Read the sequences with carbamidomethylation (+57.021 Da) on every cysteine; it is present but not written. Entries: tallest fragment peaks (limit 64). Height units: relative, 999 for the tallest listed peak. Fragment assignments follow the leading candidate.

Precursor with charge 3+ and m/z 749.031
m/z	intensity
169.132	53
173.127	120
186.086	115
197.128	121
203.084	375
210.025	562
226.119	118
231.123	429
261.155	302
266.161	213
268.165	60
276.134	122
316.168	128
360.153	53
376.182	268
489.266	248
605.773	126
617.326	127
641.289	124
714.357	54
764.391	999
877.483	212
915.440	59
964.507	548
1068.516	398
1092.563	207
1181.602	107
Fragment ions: y2+ +NK 261.155, y3+ +D 376.182, y4+ +I 489.266, y5+ +Q 617.326, y6+ +F 764.391, y7+ +I 877.483, y8+ +S 964.507, y10+ +GA 1092.563, b2+ +KH 266.161, b11++ 605.773, b12++ +A 641.289, int AN 186.086, int FQ 276.134, int PFD 360.153
Best hit: KHPFDIDANDGASIFQIDNK - 99%
PTMs: none | Formula: C99H149N27O33 | Calculated monoisotopic mass: 2244.0811 Da | Explained intensity: 59% | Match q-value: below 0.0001 | Residues whose order the peaks leave open: K1-H2, P3-D10, N19-K20

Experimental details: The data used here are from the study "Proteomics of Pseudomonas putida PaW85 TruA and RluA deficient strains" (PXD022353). The origin of the sample is Pseudomonas putida KT2440. Recorded for this sample: strain: PaW85 (KT2440 isogenic); material: whole cells; genotype: truA deletion; medium: M9 glucose + casamino acids; time: mid-log phase. Enzyme: trypsin. Tandem mass spectra were obtained on LTQ Orbitrap XL.